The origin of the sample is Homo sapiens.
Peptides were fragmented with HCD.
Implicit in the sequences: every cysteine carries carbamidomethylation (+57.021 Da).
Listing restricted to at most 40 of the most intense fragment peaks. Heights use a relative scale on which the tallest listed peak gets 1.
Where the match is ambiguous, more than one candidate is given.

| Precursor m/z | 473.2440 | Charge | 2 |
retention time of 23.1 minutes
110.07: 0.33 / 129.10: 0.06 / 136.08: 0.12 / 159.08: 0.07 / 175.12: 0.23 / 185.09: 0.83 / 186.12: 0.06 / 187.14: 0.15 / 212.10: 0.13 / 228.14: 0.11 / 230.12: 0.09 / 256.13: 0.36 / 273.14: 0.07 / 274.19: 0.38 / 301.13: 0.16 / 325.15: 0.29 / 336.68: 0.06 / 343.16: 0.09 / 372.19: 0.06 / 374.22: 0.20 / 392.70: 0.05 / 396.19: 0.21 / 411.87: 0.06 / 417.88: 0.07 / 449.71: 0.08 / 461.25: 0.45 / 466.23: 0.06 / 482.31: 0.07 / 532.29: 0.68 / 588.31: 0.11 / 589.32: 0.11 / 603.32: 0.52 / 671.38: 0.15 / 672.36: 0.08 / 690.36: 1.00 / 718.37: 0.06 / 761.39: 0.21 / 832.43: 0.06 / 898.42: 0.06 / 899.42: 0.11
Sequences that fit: {"(ac)-AAASAASGAAR": "very strong"}
Chemical formula: C37H64N14O15
Theoretical neutral mass: 944.4676 Da
Error: +6.2 ppm
Bond coverage: 8 of 10
Protein's organism: Homo sapiens
Measured neutral mass: 944.473 Da
Fragment annotation:
110.07: 0.33 "none" / 129.10: 0.06 "none" / 136.08: 0.12 "none" / 159.08: 0.07 "internal AS" / 175.12: 0.23 "y1" / 185.09: 0.83 "b2" / 186.12: 0.06 "none" / 187.14: 0.15 "none" / 212.10: 0.13 "internal AAS-H2O" / 228.14: 0.11 "a3" / 230.12: 0.09 "internal AAS" / 256.13: 0.36 "b3" / 273.14: 0.07 "none" / 274.19: 0.38 "none" / 301.13: 0.16 "none" / 325.15: 0.29 "b4-H2O" / 336.68: 0.06 "y8-H2O++" / 343.16: 0.09 "b4" / 372.19: 0.06 "y9-H2O++" / 374.22: 0.20 "y4" / 392.70: 0.05 "none" / 396.19: 0.21 "b5-H2O" / 411.87: 0.06 "none" / 417.88: 0.07 "none" / 449.71: 0.08 "none" / 461.25: 0.45 "y5" / 466.23: 0.06 "none" / 482.31: 0.07 "none" / 532.29: 0.68 "y6" / 588.31: 0.11 "none" / 589.32: 0.11 "none" / 603.32: 0.52 "y7" / 671.38: 0.15 "none" / 672.36: 0.08 "none" / 690.36: 1.00 "y8" / 718.37: 0.06 "none" / 761.39: 0.21 "y9" / 832.43: 0.06 "y10" / 898.42: 0.06 "none" / 899.42: 0.11 "none"